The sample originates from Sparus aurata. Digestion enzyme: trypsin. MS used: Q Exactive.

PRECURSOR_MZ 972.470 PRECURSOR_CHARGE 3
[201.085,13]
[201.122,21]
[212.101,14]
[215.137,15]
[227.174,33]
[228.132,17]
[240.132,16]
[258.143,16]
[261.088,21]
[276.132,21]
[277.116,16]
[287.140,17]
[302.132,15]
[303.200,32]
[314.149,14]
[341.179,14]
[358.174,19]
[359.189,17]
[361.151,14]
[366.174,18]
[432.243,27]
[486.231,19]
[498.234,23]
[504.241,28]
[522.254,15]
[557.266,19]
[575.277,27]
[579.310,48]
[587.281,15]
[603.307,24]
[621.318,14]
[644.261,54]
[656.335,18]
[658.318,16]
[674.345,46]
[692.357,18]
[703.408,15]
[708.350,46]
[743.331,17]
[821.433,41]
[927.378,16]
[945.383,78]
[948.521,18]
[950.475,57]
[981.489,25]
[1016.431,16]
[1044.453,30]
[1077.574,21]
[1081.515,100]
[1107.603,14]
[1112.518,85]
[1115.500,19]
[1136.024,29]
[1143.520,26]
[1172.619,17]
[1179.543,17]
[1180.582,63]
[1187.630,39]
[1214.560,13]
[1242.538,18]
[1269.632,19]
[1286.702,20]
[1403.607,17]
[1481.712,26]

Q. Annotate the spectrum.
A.
303.200  y(3) +GVK
432.243  y(4) +E
579.310  y(5) +F
708.350  y(6) +E
821.433  y(7) +L
950.475  y(8) +E
1081.515  y(9) +M
1180.582  y(10) +V
1481.712  y(13) +SDV
1112.518  y(20)²⁺
258.143  b(3) +GTV
359.189  b(4) +T
522.254  b(5) +Y
621.318  b(6) +V
692.357  b(7) +A
240.132  b(3)-H2O
341.179  b(4)-H2O
504.241  b(5)-H2O
603.307  b(6)-H2O
674.345  b(7)-H2O
201.122  int. TV
261.088  int. ME
277.116  int. EF
302.132  int. DVS
366.174  int. PPGN
644.261  int. PPGNYD

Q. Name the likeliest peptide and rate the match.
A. GTVTYVAPPGNYDVSDVVMELEFEGVK - 99%

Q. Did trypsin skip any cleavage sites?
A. Zero missed sites.

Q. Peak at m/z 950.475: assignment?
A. It is y(8) at m/z 950.475: the last 8 residues (ELEFEGVK), charge 1+.

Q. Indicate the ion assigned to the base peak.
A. That peak, m/z 1081.515, is y(9): the last 9 residues (MELEFEGVK), charge 1+.

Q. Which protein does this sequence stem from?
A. H(+)-transporting two-sector ATPase (ATP6V1A, A0A671W5Z2), residues 175 to 201.